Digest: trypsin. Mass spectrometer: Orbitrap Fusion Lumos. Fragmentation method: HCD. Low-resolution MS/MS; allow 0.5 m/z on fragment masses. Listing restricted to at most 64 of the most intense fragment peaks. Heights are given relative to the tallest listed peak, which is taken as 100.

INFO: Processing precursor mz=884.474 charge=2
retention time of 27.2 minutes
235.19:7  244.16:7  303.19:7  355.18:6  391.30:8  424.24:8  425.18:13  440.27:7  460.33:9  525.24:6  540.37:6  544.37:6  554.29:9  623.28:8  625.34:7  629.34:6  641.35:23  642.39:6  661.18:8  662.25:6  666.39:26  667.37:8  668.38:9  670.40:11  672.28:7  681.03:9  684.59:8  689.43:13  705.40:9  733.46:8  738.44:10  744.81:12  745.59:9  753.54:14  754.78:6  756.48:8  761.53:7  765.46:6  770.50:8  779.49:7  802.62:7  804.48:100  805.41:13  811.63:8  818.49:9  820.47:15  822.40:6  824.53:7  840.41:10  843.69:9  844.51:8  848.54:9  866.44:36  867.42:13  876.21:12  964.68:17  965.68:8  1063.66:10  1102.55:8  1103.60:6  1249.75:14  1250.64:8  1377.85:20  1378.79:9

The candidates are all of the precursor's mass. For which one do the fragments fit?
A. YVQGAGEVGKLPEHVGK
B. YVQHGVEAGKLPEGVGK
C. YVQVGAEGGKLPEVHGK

Which one? A, YVQGAGEVGKLPEHVGK.

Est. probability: 99%
Matched peaks:
a2 235.19
y3 303.19
b3 391.30
y4 440.27
y12^2 625.34
y13^2 661.18
y6 666.39
y6 isotope 667.37
y14^2 689.43
b7 705.40
b14^2 733.46
y15^2 753.54
y7-H2O 761.53
y7 779.49
b8 804.48
b8 isotope 805.41
y9 964.68
y9 isotope 965.68
y10 1063.66
b11 1102.55
b11 isotope 1103.60
y12 1249.75
y12 isotope 1250.64
y14 1377.85
y14 isotope 1378.79